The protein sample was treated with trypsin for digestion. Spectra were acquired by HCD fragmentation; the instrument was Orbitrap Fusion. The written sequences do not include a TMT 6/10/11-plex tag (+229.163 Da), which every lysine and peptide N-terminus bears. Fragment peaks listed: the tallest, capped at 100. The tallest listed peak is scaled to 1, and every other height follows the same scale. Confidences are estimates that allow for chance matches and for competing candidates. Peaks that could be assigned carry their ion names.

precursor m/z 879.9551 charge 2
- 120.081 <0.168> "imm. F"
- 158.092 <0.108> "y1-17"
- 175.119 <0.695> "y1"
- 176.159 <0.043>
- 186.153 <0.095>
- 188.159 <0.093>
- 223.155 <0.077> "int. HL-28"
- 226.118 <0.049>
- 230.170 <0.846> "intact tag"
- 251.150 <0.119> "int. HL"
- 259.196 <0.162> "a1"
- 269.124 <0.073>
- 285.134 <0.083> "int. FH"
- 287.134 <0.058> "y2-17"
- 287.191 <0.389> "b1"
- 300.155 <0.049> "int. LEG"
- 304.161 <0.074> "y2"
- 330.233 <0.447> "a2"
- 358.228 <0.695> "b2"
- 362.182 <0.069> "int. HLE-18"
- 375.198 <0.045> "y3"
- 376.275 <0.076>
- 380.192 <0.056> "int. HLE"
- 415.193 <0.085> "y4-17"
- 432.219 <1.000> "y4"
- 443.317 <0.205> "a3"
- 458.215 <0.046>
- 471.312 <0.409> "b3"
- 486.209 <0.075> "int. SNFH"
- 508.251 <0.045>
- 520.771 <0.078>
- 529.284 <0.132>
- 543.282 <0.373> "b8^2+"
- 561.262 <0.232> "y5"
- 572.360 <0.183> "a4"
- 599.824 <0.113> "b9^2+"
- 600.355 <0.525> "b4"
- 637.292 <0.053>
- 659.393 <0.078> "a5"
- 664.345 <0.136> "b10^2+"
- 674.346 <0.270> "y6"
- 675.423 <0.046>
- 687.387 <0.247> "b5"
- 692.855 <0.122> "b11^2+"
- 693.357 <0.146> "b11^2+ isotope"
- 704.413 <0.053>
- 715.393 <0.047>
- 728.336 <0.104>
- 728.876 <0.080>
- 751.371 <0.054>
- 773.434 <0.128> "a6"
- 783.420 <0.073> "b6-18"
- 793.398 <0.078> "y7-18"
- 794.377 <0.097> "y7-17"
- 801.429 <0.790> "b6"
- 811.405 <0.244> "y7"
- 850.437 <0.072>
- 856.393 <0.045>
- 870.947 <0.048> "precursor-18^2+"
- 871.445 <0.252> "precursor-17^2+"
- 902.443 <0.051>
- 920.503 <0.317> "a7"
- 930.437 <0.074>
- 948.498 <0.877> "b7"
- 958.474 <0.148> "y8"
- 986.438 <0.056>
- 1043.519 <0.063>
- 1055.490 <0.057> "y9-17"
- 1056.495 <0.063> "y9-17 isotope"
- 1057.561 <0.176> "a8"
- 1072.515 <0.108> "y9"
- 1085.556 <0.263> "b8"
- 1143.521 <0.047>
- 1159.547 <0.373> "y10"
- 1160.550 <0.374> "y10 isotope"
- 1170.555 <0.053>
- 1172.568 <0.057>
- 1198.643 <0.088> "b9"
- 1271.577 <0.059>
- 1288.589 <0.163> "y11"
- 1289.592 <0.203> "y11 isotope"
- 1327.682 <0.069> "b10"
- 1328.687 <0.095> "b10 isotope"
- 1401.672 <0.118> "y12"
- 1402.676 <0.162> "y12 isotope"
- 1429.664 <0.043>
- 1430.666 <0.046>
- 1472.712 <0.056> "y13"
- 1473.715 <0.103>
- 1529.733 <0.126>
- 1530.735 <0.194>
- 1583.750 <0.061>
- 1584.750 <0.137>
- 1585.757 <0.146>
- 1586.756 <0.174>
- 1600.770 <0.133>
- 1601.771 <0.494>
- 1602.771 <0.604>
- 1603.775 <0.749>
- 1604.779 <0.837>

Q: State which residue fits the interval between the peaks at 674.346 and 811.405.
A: Measured gap 137.059 versus residue mass 137.059: a match to histidine (H).

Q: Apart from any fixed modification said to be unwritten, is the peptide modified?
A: None to report.

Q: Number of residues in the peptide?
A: Length: 14 residues.

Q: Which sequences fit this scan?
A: GALESNFHLEGAER
Confidence: confident

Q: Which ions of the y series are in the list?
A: y1, y2, y3, y4, y5, y6, y7, y8, y9, y10, y11, y12 and y13.

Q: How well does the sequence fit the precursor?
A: Error +3.2 ppm vs. calculated m/z 879.9523.